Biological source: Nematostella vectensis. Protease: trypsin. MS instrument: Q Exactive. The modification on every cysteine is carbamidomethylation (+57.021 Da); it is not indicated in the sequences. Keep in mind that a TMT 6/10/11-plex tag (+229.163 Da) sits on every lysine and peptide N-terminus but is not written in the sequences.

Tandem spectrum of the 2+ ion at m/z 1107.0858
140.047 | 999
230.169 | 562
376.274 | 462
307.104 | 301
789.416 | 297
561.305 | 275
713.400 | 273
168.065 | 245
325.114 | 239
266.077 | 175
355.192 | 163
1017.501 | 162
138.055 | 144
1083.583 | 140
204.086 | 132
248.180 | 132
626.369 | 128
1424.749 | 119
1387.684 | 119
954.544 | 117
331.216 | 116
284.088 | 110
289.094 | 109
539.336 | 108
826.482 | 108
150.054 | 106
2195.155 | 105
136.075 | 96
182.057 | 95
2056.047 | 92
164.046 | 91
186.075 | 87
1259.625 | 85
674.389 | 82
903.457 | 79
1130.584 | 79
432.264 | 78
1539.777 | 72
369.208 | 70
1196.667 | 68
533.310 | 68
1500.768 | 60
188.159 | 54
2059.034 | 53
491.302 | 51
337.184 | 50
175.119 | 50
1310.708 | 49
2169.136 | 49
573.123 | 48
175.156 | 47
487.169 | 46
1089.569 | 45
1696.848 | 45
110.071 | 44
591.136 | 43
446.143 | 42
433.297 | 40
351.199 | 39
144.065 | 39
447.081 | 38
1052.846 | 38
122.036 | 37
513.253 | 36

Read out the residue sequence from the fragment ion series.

Neutral precursor mass: 2212.157 Da, from m/z 1107.0858 at charge 2+.

The y ladder begins at 19.018 (water plus a proton) and is read from the C-terminus:
y1 376.274: +357.256 = K(+229.16)
y2 539.336: +163.062 = Y
y3 626.369: +87.033 = S
y4 713.400: +87.031 = S
y5 826.482: +113.082 = L/I
y6 954.544: +128.062 = Q
y7 1083.583: +129.039 = E
y8 1196.667: +113.084 = L/I
y9 1310.708: +114.041 = N
y10 1424.749: +114.041 = N
y11 1539.777: +115.028 = D
What is left from the last y ion to MH+: 673.39 = an open gap

b ions, from the N-terminus, starting at a proton (1.007):
b1 331.216: +330.209 = T with the terminal +229.16
b2 432.264: +101.048 = T
b3 561.305: +129.041 = E
b4 674.389: +113.084 = L/I
b5 789.416: +115.027 = D
b6 903.457: +114.041 = N
b7 1017.501: +114.044 = N
b8 1130.584: +113.083 = L/I
b9 1259.625: +129.041 = E
b10 1387.684: +128.059 = Q
b11 1500.768: +113.084 = L/I

The assignment is TTEIDNNIEQISSYK, and calculation gives its mass as 2212.163 Da. The steps do not tell L from I, so the letters chosen there are not shown by the ladders.

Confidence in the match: firm
Ion assignments:
* 376.274 = y1
* 539.336 = y2
* 626.369 = y3
* 713.400 = y4
* 826.482 = y5
* 954.544 = y6
* 1083.583 = y7
* 1196.667 = y8
* 1310.708 = y9
* 1424.749 = y10
* 1539.777 = y11
* 331.216 = b1
* 432.264 = b2
* 561.305 = b3
* 674.389 = b4
* 789.416 = b5
* 903.457 = b6
* 1017.501 = b7
* 1130.584 = b8
* 1259.625 = b9
* 1387.684 = b10
* 1500.768 = b11
* 533.310 = a3
* 136.075 = imm Y
* 230.169 = tag ion